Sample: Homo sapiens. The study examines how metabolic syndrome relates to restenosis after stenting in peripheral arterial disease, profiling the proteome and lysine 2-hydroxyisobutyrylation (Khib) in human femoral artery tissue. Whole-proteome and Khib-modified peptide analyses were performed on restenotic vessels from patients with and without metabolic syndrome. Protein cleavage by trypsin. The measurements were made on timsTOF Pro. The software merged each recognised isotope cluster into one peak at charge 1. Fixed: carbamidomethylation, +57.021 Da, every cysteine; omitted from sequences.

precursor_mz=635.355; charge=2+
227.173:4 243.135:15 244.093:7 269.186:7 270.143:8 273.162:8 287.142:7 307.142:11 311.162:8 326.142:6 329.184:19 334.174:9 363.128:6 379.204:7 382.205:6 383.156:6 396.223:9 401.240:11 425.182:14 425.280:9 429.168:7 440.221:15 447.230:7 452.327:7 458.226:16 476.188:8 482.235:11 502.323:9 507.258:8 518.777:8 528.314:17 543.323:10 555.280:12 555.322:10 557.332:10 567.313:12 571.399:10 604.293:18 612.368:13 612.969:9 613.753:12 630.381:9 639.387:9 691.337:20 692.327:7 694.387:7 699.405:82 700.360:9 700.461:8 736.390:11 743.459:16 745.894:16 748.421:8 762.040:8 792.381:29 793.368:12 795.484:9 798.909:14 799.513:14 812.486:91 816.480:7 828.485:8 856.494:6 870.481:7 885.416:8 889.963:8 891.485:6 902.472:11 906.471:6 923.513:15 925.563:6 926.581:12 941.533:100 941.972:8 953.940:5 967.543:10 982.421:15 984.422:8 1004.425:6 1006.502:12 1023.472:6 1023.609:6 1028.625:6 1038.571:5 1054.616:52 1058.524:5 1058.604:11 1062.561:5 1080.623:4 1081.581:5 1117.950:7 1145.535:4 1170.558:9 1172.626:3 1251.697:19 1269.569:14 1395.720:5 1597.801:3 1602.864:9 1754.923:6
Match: NTLELSN(-17.03)GVIVK
Probability: 0.35
Competing matches: -
What each peak is:
612.368  y6
699.405  y7 +S
812.486  y8 +L
941.533  y9 +E
1054.616  y10 +L
329.184  b3 +NTL
458.226  b4 +E
923.513  y9-H2O